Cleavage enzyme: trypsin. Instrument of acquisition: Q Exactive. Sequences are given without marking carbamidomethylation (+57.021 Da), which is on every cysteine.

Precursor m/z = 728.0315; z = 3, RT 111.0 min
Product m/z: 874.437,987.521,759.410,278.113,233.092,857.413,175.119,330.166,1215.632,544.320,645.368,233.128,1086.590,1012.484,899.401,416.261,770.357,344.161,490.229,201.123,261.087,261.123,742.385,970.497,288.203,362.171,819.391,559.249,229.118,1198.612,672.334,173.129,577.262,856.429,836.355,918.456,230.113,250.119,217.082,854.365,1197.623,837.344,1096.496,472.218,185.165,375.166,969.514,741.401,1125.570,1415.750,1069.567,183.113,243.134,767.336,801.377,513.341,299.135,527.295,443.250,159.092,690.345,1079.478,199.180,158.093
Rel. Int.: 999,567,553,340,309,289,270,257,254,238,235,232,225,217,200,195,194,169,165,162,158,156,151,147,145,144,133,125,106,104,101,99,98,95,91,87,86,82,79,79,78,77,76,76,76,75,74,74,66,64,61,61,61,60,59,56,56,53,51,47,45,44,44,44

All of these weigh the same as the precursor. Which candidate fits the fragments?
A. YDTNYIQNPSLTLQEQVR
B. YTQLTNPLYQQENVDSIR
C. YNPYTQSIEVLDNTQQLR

Option: C; peptide: YNPYTQSIEVLDNTQQLR. How many b and y ions does each candidate match? 1 for A, 2 for B and 16 for C.

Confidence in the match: 0.99
Labelled peaks:
mz,ion
158.09,y1-NH3
173.13,int. SI-CO
175.12,y1
183.11,int. SI-H2O
201.12,int. SI
229.12,int. EV
230.11,int. TQ
233.13,int. PY-CO
243.13,int. IE
250.12,a2
261.09,b2-NH3
261.12,int. PY
278.11,b2
288.20,y2
330.17,int. SIE
344.16,int. PYT-H2O
362.17,int. PYT
375.17,b3
416.26,y3
472.22,int. NTQQ
490.23,int. PYTQ
527.30,y4-NH3
544.32,y4
577.26,int. PYTQS
645.37,y5
690.35,int. PYTQSI
741.40,y6-H2O
742.39,y6-NH3
759.41,y6
767.34,b6
836.36,b7-H2O
837.34,b7-NH3
854.37,b7
856.43,y7-H2O
857.41,y7-NH3
874.44,y7
969.51,y8-H2O
970.50,y8-NH3
987.52,y8
1069.57,y9-NH3
1079.48,b9-NH3
1086.59,y9
1096.50,b9
1197.62,y10-H2O
1198.61,y10-NH3
1215.63,y10
1415.75,y12